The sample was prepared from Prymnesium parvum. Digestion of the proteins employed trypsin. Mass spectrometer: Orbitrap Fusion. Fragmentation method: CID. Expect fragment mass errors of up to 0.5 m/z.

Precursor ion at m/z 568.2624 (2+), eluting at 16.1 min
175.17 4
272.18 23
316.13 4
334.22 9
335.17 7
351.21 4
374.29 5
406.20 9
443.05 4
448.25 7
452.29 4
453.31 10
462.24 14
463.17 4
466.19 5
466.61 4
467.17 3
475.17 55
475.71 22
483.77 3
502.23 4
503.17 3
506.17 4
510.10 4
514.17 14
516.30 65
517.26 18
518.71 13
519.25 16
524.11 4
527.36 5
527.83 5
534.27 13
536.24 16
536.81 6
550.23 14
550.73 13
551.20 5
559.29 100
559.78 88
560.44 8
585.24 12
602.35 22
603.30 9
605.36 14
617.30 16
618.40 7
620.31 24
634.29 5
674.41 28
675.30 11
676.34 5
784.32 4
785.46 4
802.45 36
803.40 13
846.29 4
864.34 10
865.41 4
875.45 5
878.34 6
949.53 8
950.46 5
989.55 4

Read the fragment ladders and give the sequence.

The precursor ion (m/z 568.2624, charge 2+) has a neutral mass of 1134.510 Da.

For the y series, read from the C-terminus and start from water plus a proton (19.018):
y1 175.17: +156.15 = R
y2 272.18: +97.01 = P
y4 516.30: +244.12 = perhaps D + E, or F + P, or L/I + M, or M(+15.99) + P (order unknown)
y5 617.30: +101.00 = T
y6 674.41: +57.11 = G
y7 802.45: +128.04 = K/Q
y8 949.53: +147.08 = a mass that would fit F, or M(+15.99)
Difference between MH+ and the last y ion: 185.99 = perhaps W, or A + D, or E + G, or S + V (order unknown)

b ladder, starting at 1.007 for a proton, read from the N-terminus:
b? 334.22: +333.21 = perhaps F + W, or M(+15.99) + W (order unknown)
b? 462.24: +128.02 = K/Q
b? 519.25: +57.01 = G
b? 620.31: +101.06 = T
b? 864.34: +244.03 = perhaps D + E, or F + P, or L/I + M, or M(+15.99) + P (order unknown)
Last b ion to whole peptide (MH+, less water): 253.17 = perhaps P + R (order unknown)

Partial sequence: (185.99 Da)(147.08 Da)(K/Q)GT(244.03 Da)PR.

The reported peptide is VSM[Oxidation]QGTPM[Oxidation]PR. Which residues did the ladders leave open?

185.99 = VS (calculated 186.100)
147.08 = M[Oxidation] (calculated 147.035)
244.03 = PM[Oxidation] (calculated 244.088)
Peptide mass: 1134.516 Da (calculated).

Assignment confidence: confident
Ions assigned: precursor-18(2+) at 559.29, y4 at 516.30, y8(2+) at 475.17, y7 at 802.45, y6 at 674.41, b6 at 620.31, y2 at 272.18, b6-18 at 602.35, y4 iso1 at 517.26, y5 at 617.30, b5 at 519.25, b4 at 462.24, y7 iso1 at 803.40, y9(2+) at 518.71, y6 iso1 at 675.30, b8 at 864.34, b3 at 334.22, y8 at 949.53, y5 iso1 at 618.40, y8 iso1 at 950.46, b5-17 at 502.23, y7-18 at 784.32, b8 iso1 at 865.41, b3-18 at 316.13, y1 at 175.17, b8-18 at 846.29, b4 iso1 at 463.17